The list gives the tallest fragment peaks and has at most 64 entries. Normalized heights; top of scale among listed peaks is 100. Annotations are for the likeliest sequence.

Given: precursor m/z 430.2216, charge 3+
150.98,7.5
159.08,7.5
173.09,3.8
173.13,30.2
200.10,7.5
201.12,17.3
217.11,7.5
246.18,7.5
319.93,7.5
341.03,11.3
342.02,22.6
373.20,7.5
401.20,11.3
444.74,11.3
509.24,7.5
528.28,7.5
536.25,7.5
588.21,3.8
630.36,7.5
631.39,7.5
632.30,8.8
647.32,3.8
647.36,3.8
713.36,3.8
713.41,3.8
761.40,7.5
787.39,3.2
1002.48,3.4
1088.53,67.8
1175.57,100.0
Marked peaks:
  159.08 internal SA
  173.13 a2+
  201.12 b2+
  401.20 b4+
  444.74 y7++
  509.24 y8++
  536.25 y9-NH3++
  632.30 y5+
  1088.53 y9+
  1175.57 y10+
Peptide call: LSAEQKAEQER - 95%
Error: +0.8 ppm
Measured neutral mass: 1287.643 Da

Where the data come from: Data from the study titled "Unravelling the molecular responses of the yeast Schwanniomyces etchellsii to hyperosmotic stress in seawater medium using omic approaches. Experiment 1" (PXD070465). Sample details: organism: Schwanniomyces etchellsii; strain: CECT 11406; material: yeast cells. The sample was digested using trypsin. Mass spectrometer used: TripleTOF 6600+.